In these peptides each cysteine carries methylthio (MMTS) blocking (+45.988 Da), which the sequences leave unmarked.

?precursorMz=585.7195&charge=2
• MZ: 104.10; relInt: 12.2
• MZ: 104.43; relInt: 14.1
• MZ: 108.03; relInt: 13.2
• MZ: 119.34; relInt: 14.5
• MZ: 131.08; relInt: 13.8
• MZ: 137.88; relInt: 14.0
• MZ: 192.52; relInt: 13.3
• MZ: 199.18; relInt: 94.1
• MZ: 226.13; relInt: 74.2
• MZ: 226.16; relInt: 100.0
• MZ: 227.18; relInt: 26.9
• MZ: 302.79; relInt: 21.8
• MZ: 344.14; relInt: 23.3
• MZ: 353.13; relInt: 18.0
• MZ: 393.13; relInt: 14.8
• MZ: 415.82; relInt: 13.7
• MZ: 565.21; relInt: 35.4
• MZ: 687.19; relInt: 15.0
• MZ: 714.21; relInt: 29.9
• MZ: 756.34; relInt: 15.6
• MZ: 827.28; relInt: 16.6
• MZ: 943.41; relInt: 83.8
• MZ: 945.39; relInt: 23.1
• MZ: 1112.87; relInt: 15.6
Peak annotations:
565.21  y5+
714.21  y6+
344.14  b3+
353.13  y3+
827.28  y7+
Best match: DDILCPDCGK (prob. 90%)
Elemental formula: C45H75N11O17S4 | Monoisotopic mass: 1169.4225 Da | Cleavages seen: 4 of 9 | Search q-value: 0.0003 | Protein: Four and a half LIM domains protein 2 (FHL2, Q14192) | Protein's organism: Homo sapiens | Residues whose order the peaks leave open: D1-I3, P6-D7, C8-K10

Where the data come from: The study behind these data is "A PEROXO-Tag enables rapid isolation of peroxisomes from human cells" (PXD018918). The sample is from Homo sapiens. Recorded for this sample: strain: HEK293T; material: whole-cell lysate; extract: none (whole-cell digest); pool: Control-PEROXO and HA-PEROXO cells combined, high pH fractionated. Protein cleavage by trypsin. Analysis was carried out on Q Exactive HF-X.